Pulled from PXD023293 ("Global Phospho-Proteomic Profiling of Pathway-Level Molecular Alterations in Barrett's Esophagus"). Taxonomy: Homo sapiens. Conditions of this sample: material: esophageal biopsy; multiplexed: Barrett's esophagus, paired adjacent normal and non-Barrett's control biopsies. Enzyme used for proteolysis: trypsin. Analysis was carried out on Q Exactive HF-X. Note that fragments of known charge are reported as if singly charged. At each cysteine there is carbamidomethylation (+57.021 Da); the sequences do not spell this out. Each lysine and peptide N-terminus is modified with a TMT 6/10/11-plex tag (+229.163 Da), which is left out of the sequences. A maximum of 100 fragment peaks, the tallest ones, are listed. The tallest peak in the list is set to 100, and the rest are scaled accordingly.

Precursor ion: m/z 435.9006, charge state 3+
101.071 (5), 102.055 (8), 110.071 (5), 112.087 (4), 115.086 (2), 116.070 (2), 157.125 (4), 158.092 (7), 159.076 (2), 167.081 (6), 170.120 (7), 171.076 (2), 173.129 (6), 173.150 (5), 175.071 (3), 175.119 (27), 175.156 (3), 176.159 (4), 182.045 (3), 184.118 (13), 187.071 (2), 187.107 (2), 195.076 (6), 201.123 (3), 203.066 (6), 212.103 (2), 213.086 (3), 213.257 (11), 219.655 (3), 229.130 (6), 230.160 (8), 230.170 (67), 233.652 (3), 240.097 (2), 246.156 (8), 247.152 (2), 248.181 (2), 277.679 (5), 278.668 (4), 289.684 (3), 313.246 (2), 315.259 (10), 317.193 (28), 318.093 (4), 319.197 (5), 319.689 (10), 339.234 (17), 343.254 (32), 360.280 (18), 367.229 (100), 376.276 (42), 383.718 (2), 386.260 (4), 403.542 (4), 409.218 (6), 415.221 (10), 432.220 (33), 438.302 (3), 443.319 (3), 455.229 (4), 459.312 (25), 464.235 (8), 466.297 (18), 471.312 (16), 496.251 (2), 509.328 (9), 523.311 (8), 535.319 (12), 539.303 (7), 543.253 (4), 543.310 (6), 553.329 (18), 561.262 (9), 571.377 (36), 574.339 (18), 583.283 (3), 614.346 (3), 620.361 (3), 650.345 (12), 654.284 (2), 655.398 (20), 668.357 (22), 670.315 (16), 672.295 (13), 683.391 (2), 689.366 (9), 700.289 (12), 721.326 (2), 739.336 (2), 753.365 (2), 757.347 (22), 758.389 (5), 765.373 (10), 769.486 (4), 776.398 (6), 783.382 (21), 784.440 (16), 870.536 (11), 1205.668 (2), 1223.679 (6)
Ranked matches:
* HVSDDM[+15.9949]K 99%
Modifications: oxidation on M6
Formula: C49[13C]8H94N12[15N]2O18S
Monoisotopic mass: 1304.6800 Da
Error: -0.0 ppm
Bonds covered: 6 of 6
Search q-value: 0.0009
Species: Homo sapiens
Precursor neutral mass: 1304.680 Da
Peak identities: {"367.229": "b(1)+", "230.170": "whole tag", "376.276": "y(1)+", "459.312": "y(2)-CH4SO+", "668.357": "b(4)+", "783.382": "b(5)+", "466.297": "b(2)+", "574.339": "y(3)-CH4SO+", "553.329": "b(3)+", "339.234": "a(1)+", "184.118": "b(1)++", "650.345": "b(4)-H2O+", "535.319": "b(3)-H2O+", "765.373": "b(5)-H2O+", "689.366": "y(4)-CH4SO+", "523.311": "y(2)+", "776.398": "y(5)-CH4SO+", "110.071": "H immonium", "318.093": "internal SDD", "233.652": "b(2)++", "438.302": "a(2)+", "753.365": "y(4)+"}